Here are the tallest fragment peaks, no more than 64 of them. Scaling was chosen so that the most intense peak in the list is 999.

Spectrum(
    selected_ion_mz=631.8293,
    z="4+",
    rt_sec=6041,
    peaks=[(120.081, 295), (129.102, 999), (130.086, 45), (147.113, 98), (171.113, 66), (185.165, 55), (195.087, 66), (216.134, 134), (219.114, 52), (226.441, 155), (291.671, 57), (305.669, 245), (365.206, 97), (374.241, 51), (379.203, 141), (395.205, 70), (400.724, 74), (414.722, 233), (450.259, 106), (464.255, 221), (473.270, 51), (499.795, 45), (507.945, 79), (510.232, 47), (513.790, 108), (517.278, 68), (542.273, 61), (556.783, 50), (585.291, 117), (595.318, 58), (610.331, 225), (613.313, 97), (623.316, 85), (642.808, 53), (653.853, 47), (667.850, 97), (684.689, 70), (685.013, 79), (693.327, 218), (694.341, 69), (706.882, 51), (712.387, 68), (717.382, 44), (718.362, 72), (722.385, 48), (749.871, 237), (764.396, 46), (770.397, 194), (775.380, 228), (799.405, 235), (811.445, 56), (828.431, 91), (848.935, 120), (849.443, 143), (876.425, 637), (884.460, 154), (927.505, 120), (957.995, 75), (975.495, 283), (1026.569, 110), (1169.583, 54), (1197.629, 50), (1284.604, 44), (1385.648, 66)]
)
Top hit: SKGTVHFAVVITDGHVTGSPC[Carbamidomethyl]GGIK
Estimated probability: 99%
Modified residues: carbamidomethylation on C21; Formula: C110H178N32O34S; Monoisotopic mass: 2523.2904 Da; Error: -0.9 ppm; Bonds covered: 17 of 24; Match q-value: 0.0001; Species: Homo sapiens; Measured neutral mass: 2523.288 Da; Stretches of unproven order: S1-K2, G3-V5, S19-C21, G22-I24
Explained peaks: [(120.08, "imm F"), (129.10, "y1-H2O"), (130.09, "y1-NH3"), (147.11, "y1"), (171.11, "internal AV"), (195.09, "internal GH"), (216.13, "b2"), (219.11, "internal FA"), (305.67, "b6(2+)"), (374.24, "y4"), (379.20, "b7(2+)"), (395.21, "internal GTVH"), (414.72, "b8(2+)"), (464.26, "b9(2+)"), (473.27, "b5"), (513.79, "b10(2+)"), (517.28, "b15(3+)"), (556.78, "y11(2+)"), (585.29, "y12(2+)"), (610.33, "b6"), (642.81, "y13(2+)"), (684.69, "y20(3+)"), (693.33, "y14(2+)"), (706.88, "b14(2+)"), (718.36, "y7"), (749.87, "y15(2+)"), (770.40, "y23(3+)"), (775.38, "y8"), (799.41, "y16(2+)"), (828.43, "b8"), (848.94, "y17(2+)"), (849.44, "y17(2+) iso1"), (876.43, "y9"), (884.46, "y18(2+)"), (927.51, "b9"), (958.00, "y19(2+)"), (975.50, "y10"), (1026.57, "b10"), (1169.58, "y12"), (1284.60, "y13"), (1385.65, "y14")]

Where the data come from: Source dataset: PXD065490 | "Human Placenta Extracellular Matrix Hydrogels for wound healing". Species of origin: Homo sapiens. Recorded for this sample: material: decellularized placental extracellular matrix. The proteins were cleaved with trypsin. The measurements were made on Orbitrap Exploris 480.